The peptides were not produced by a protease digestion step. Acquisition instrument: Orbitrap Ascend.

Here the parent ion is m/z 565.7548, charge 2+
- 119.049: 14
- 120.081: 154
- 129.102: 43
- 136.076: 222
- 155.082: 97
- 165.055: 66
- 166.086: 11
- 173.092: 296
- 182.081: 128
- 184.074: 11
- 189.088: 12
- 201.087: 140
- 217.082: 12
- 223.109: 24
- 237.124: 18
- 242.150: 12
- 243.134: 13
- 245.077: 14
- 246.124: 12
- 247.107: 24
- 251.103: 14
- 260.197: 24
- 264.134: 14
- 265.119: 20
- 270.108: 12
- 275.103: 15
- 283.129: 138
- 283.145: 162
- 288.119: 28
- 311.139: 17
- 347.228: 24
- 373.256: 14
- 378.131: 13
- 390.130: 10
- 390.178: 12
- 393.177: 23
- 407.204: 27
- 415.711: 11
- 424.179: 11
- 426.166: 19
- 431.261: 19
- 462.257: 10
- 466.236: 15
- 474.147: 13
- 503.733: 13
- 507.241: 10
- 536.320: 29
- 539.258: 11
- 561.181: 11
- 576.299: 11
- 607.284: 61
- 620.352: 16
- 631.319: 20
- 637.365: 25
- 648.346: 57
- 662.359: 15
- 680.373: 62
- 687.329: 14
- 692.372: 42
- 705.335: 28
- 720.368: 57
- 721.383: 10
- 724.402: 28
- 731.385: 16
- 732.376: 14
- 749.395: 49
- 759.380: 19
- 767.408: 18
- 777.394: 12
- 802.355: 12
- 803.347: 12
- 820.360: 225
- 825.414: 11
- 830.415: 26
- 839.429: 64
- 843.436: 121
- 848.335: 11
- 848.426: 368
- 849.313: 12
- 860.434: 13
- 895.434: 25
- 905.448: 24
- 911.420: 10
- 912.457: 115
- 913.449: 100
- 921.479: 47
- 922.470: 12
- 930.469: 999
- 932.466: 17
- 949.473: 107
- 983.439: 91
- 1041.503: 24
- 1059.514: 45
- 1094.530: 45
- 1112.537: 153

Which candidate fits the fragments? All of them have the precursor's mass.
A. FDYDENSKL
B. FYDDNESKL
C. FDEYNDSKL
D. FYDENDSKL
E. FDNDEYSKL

D, namely FYDENDSKL. The number of matched b and y ions is 5 for A, 7 for B, 5 for C, 9 for D and 3 for E.

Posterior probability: 99%
Fragment assignments: 120.081 [immonium F], 136.076 [immonium Y], 260.197 [y2], 283.145 [a2], 311.139 [b2], 347.228 [y3], 426.166 [b3], 462.257 [y4], 576.299 [y5], 687.329 [y6-H2O], 705.335 [y6], 802.355 [y7-H2O], 803.347 [y7-NH3], 820.360 [y7], 983.439 [y8]